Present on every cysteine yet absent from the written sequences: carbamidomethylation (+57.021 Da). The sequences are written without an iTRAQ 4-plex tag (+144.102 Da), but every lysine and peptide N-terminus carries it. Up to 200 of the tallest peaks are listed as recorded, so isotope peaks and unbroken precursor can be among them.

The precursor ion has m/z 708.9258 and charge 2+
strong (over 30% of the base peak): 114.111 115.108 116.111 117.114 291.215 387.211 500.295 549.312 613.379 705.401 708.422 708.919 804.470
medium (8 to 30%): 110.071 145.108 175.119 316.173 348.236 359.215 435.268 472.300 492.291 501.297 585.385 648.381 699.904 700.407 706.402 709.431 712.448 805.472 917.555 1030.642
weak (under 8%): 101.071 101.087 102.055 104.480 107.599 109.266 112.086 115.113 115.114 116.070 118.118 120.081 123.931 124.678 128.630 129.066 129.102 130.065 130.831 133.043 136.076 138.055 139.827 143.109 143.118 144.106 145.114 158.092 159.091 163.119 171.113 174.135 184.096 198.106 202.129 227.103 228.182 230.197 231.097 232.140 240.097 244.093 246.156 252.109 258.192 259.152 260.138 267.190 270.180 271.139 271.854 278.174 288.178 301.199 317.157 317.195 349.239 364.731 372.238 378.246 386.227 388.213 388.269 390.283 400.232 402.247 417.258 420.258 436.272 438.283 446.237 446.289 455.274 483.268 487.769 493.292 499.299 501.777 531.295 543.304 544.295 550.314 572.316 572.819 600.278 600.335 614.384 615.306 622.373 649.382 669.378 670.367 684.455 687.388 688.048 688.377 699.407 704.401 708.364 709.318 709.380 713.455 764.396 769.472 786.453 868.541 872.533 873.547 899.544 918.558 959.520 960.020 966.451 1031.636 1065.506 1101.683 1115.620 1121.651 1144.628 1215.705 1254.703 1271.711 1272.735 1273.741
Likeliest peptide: GNALLVGVGGSGK
Estimated confidence: high, 99%
Chemical formula: C56[13C]6H109N17[15N]2O18; Mass error: +2.2 ppm; Matched intensity: 73%; Bond coverage: 12 of 12; Precursor neutral mass: 1415.837 Da
Annotated peaks:
y1	291.215
y2	348.236
y3	435.268
y4	492.291
y5	549.312
y6	648.381
y7	705.401
y8	804.470
y9	917.555
y10	1030.642
y11	1101.683
b1	202.129
b2	316.173
b3	387.211
b4	500.295
b5	613.379
b6	712.448
b7	769.472
b8	868.541
y3-H2O	417.258
y7-H2O	687.388
y7-NH3	688.377
y8-H2O	786.453
y9-H2O	899.544
b4-NH3	483.268
a1	174.135
a2	288.178
a3	359.215
a4	472.300
a5	585.385
a6	684.455
int LVG	270.180
int GVGG	271.139
tag ion	145.108
reporter	114.111
reporter	115.108
reporter	115.113
reporter	115.114
reporter	116.111
reporter	117.114
reporter+i	118.118
y2+i	349.239
b3+i	388.213
y3+i	436.272
y4+i	493.292
b4+i	501.297
y5+i	550.314
b5+i	614.384
y6+i	649.382
y7+i	706.402
b6+i	713.455
y8+i	805.472
y9+i	918.558

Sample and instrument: Taxonomy: Mus musculus. Sample details: material: sperm; itraq mix: Cmtm4 knockout and wild type. The protease used was trypsin. Instrument of acquisition: Q Exactive.